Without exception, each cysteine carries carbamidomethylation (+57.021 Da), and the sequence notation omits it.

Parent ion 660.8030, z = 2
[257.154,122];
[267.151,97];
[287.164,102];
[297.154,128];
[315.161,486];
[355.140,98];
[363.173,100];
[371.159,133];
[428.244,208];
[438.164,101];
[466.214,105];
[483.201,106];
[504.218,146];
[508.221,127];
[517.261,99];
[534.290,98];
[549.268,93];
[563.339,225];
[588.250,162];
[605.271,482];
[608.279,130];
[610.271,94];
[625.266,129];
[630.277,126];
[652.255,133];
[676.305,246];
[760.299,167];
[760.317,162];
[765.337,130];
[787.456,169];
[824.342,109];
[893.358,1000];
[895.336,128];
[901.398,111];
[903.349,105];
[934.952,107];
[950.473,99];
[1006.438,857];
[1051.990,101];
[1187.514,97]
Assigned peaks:
- 371.159: y3
- 508.221: y4
- 605.271: y5
- 676.305: y6
- 893.358: y8
- 1006.438: y9
- 315.161: b3
- 428.244: b4
- 608.279: b11^2+
- 588.250: y5-NH3
- 297.154: b3-H2O
- 287.164: a3
- 363.173: PHQ internal
Matches: {"NSLLGCAPHQHS": "99%"}
Elemental formula: C54H85N19O18S | Monoisotopic mass: 1319.6041 Da | Cleavages seen: 7 of 11 | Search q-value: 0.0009 | Residues the ladder does not order: N1-L3, G5-C6, Q10-H11

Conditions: Experimental condition: organism: Macaca fascicularis; material: sperm. The digesting enzyme was trypsin. Recorded on timsTOF Pro.